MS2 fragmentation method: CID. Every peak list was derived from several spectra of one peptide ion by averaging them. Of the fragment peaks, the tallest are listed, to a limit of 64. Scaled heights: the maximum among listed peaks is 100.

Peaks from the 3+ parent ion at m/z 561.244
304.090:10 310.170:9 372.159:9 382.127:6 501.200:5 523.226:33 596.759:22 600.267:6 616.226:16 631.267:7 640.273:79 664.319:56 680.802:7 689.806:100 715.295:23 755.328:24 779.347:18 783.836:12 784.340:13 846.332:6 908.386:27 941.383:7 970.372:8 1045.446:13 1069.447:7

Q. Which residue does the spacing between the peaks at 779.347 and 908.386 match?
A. The spacing of 129.039 matches glutamate (E), whose residue mass is 129.043.

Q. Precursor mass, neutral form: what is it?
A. 1680.710 Da, the result of (m/z minus 1.00728) times 3.

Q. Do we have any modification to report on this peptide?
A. No, there is none to report.

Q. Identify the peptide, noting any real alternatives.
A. DGMVSFHEDPEQYK
How sure: 99%

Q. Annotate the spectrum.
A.
m/z 304.090: b3
m/z 310.170: y2
m/z 372.159: int. SFH
m/z 382.127: int. HED
m/z 501.200: int. SFHE
m/z 523.226: y8²⁺
m/z 596.759: y9²⁺
m/z 631.267: y10-H2O²⁺
m/z 640.273: y10²⁺
m/z 664.319: y5
m/z 680.802: y11-H2O²⁺
m/z 689.806: y11²⁺
m/z 755.328: y12²⁺
m/z 779.347: y6
m/z 783.836: y13²⁺
m/z 784.340: y13²⁺ 13C
m/z 908.386: y7
m/z 1045.446: y8

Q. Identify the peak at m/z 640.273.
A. The ion y10²⁺ accounts for m/z 640.273: the last 10 residues (SFHEDPEQYK), charge 2+.